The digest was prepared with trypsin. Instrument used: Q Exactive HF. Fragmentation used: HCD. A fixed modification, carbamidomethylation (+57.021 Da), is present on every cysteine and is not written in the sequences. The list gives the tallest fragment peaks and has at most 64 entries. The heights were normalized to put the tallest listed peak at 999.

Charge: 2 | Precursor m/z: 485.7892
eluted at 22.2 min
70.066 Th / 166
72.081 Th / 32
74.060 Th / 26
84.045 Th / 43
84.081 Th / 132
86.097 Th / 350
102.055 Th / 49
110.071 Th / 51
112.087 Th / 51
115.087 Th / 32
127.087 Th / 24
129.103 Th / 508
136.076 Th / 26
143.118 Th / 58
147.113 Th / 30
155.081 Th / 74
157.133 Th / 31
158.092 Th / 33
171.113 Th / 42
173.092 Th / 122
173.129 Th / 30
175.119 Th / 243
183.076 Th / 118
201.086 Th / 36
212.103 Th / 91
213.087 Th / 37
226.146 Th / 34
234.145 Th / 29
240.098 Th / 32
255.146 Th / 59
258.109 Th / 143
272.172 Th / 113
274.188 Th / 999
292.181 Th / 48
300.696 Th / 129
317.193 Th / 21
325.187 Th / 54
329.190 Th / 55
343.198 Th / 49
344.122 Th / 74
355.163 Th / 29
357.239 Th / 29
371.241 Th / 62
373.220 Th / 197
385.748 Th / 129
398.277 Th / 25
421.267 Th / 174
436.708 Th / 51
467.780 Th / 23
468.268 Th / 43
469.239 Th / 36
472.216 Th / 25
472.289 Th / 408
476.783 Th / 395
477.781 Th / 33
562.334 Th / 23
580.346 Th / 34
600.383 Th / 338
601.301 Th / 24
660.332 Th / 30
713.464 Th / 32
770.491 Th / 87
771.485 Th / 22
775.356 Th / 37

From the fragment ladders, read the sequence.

Precursor record: m/z 485.7892 | charge 2+ | neutral mass 969.564 Da.

y ions in order from the C-terminus, measured from water plus a proton (19.018):
y1 175.119: +156.101 = R
y2 272.172: +97.053 = P
y3 373.220: +101.048 = T
y4 472.289: +99.069 = V
y5 600.383: +128.094 = K
y6 713.464: +113.081 = L/I
y7 770.491: +57.027 = G
Going from the last y ion to the whole peptide (MH+): 200.08 = a mass that would fit A + E

b series, read from the N-terminus, beginning at a proton (1.007):
b2 201.086: +200.079 = a mass that would fit A + E
b3 258.109: +57.023 = G

What the steps support is (200.079 Da)GLKVTPR; they leave the rest open. Any L could be I.

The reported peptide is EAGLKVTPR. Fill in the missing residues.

Gap 200.079 -> EA (200.080)
Calculated mass 969.561 Da; observed 969.564 Da.

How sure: near certain
Peak labels:
m/z 70.066: immonium P
m/z 72.081: immonium V
m/z 74.060: immonium T
m/z 84.045: immonium E-H2O
m/z 84.081: immonium K-NH3
m/z 86.097: immonium L/I
m/z 102.055: a1
m/z 112.087: immonium R-NH3
m/z 143.118: internal GL-CO
m/z 158.092: y1-NH3
m/z 171.113: internal GL
m/z 173.092: a2
m/z 175.119: y1
m/z 183.076: b2-H2O
m/z 201.086: b2
m/z 240.098: b3-H2O
m/z 255.146: y2-NH3
m/z 258.109: b3
m/z 272.172: y2
m/z 292.181: y5-NH3²⁺
m/z 300.696: y5²⁺
m/z 357.239: y6²⁺
m/z 373.220: y3
m/z 385.748: y7²⁺
m/z 398.277: internal GLKV
m/z 421.267: y8²⁺
m/z 472.289: y4
m/z 476.783: prec-H2O²⁺
m/z 580.346: b6-H2O
m/z 600.383: y5
m/z 713.464: y6
m/z 770.491: y7